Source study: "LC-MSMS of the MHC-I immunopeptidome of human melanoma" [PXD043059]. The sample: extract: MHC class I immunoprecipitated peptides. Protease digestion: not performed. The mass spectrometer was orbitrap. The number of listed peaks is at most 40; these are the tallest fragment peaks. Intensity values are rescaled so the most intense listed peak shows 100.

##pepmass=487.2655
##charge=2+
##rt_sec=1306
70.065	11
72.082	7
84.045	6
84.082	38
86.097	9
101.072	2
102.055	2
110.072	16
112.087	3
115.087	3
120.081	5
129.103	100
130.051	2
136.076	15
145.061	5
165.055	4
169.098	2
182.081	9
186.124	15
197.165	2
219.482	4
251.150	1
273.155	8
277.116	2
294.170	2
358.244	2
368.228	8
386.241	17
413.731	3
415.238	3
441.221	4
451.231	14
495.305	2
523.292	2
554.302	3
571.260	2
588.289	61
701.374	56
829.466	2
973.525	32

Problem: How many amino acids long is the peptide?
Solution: Residue count: 8.

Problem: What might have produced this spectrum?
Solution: SGKLHREF (secure, 98%)

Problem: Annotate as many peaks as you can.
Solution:
imm(E-H2O): 84.045
imm(K-NH3): 84.082
imm(L/I): 86.097
imm(E): 102.055
imm(H): 110.072
imm(R-NH3): 112.087
imm(F): 120.081
b2: 145.061
int GK: 186.124
int LH: 251.150
b3: 273.155
y2-H2O: 277.116
int HR: 294.170
a4: 358.244
b4-H2O: 368.228
b4: 386.241
y6 2+: 415.238
y3: 451.231
y4-NH3: 571.260
y4: 588.289
y5: 701.374
y6: 829.466
precursor: 973.525

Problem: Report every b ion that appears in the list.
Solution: b2, b3 and b4.

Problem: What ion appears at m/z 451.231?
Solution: The m/z 451.231 peak is y3, meaning the last 3 residues (REF), charge 1+.

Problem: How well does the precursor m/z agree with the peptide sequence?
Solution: The expected m/z is 487.2643, making the error +2.4 ppm.